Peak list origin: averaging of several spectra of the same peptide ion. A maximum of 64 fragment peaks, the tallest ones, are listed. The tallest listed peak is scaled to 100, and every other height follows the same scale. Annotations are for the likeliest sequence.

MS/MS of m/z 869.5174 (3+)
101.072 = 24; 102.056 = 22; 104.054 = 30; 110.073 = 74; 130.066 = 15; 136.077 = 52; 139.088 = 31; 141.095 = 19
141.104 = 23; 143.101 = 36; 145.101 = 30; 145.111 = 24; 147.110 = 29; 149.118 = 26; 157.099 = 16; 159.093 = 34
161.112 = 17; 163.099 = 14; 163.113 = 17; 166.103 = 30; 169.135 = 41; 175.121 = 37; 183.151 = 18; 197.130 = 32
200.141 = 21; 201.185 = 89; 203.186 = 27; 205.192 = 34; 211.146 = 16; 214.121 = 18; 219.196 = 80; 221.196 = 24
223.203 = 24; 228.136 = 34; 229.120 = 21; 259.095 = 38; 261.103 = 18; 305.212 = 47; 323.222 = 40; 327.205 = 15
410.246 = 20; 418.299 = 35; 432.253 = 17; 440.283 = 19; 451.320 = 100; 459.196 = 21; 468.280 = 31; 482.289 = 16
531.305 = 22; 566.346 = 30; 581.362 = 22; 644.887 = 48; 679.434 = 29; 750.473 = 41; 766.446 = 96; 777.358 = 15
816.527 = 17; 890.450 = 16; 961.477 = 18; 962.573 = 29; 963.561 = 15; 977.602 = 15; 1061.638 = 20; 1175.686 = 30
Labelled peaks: {"451.320": "y1", "566.346": "y2", "679.434": "y3", "750.473": "y4", "977.602": "y6", "468.280": "b1", "581.362": "b2", "766.446": "b4", "962.573": "b6", "1061.638": "b7", "1175.686": "b8", "440.283": "a1", "327.205": "internal-VNI", "410.246": "internal-PVVN", "101.072": "Imm-Q", "102.056": "Imm-E", "136.077": "Imm-Y", "305.212": "cleaved tag", "963.561": "b6 M+1"}
Likeliest peptide: [iTRAQ8plex]-YIGQPVVNIVELNLALDK[iTRAQ8plex] (0.99)
PTMs: an iTRAQ 8-plex tag on the N-terminus and an iTRAQ 8-plex tag on K18
Formula: C106[13C]14H200N28[15N]2O33
Calculated mass: 2605.5304 Da
Stretches of unproven order: G3-Q4, P5-V6, I9-L12, N13-L14

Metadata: Taxon: Escherichia coli. The spectra were recorded with HCD fragmentation.